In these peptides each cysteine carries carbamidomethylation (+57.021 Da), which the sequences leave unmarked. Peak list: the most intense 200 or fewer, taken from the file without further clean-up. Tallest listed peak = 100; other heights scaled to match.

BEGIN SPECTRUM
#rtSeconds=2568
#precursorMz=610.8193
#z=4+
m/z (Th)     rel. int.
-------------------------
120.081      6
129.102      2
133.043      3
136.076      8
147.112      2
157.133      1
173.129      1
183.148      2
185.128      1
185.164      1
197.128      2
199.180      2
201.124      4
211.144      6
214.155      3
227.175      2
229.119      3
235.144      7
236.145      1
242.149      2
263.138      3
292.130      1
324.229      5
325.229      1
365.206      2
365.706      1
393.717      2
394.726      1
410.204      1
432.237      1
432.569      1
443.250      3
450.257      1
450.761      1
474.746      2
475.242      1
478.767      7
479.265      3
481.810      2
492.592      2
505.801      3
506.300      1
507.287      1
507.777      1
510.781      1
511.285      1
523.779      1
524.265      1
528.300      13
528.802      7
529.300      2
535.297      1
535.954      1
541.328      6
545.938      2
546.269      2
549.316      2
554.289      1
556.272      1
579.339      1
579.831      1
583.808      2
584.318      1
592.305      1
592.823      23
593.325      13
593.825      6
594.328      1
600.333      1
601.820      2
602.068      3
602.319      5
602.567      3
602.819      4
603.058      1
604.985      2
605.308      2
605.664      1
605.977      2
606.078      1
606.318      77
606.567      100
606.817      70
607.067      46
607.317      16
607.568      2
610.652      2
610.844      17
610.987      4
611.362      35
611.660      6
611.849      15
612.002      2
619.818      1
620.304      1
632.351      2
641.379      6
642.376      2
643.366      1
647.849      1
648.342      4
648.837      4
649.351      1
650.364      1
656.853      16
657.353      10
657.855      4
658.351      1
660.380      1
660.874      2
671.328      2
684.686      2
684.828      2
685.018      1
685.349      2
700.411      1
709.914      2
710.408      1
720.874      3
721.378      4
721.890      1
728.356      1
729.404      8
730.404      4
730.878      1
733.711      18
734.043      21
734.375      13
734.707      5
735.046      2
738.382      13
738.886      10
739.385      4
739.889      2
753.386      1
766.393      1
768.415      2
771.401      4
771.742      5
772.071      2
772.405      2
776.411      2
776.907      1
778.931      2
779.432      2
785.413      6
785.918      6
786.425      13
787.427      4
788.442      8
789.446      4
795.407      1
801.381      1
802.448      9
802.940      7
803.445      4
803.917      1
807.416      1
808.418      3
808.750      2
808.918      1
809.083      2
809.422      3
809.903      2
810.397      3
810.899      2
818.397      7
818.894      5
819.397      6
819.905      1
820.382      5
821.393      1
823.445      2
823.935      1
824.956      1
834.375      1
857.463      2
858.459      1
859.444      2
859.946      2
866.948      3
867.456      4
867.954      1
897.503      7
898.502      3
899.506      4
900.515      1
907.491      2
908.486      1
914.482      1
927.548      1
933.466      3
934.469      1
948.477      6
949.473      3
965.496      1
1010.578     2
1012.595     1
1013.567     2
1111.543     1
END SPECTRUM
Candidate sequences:
#1 QLFRLFCYQEVAGPREALSR (near certain)
Mods: only the fixed ones
Elemental formula: C109H170N32O30S
Calculated mass: 2439.2481 Da
Error: -0.0 ppm
Precursor neutral mass: 2439.248 Da
Stretches of unproven order: L5-F6, G13-R15, E16-R20
Explained peaks:
- 606.567: precursor-NH3^4
- 606.318: precursor-H2O^4
- 606.817: precursor-NH3^4 isotope
- 607.067: precursor-NH3^4 2nd isotope
- 592.823: y11^2
- 734.043: y18^3 isotope
- 733.711: y18^3
- 607.317: precursor-NH3^4 3rd isotope
- 656.853: y12^2
- 734.375: y18^3 2nd isotope
- 528.300: y10^2
- 738.382: y13^2
- 593.325: y11^2 isotope
- 657.353: y12^2 isotope
- 738.886: y13^2 isotope
- 136.076: Y immonium
- 788.442: b6-NH3
- 818.397: y14^2
- 478.767: y9^2
- 528.802: y10^2 isotope
- 641.379: b5-NH3
- 819.397: y14^2 2nd isotope
- 120.081: F immonium
- 948.477: y16^2
- 593.825: y11^2 2nd isotope
- 734.707: y18^3 3rd isotope
- 818.894: y14^2 isotope
- 771.742: y19^3 isotope
- 648.342: y12-NH3^2
- 657.855: y12^2 2nd isotope
- 789.446: b6-NH3 isotope
- 739.385: y13^2 2nd isotope
- 648.837: y12-NH3^2 isotope
- 771.401: y19^3
- 201.124: int(LS)
- 443.250: y8^2
- 214.155: a2
- 479.265: y9^2 isotope
- 133.043: C(cam) immonium
- 229.119: int(EV)
- 933.466: b15^2
- 685.349: y17^3 2nd isotope
- 684.686: y17^3
- 772.071: y19^3 2nd isotope
- 474.746: b7-NH3^2
- 529.300: y10^2 2nd isotope
- 642.376: b5-NH3 isotope
- 546.269: y14^3 isotope
- 772.405: y19^3 3rd isotope
- 684.828: b10-NH3^2
- 739.889: y13^2 3rd isotope
- 545.938: y14^3
- 492.592: y13^3
- 242.149: b2
- 594.328: y11^2 3rd isotope
- 647.849: y12-H2O^2
- 394.726: b6-NH3^2
- 819.905: y14^2 3rd isotope
- 620.304: b9-NH3^2
- 1111.543: b8-NH3
- 292.130: int(YQ)
- 658.351: y12^2 3rd isotope
- 185.128: int(AL)
- 685.018: y17^3 isotope
- 965.496: b7
- 173.129: int(LS-CO)
- 619.818: b9-H2O^2
- 556.272: b8-NH3^2
- 157.133: int(AL-CO)

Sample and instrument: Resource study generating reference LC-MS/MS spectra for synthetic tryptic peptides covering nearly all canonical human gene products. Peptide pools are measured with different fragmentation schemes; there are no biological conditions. Sample details: run type: standard. Precursors were fragmented using HCD. These are synthetic peptides, not a digest.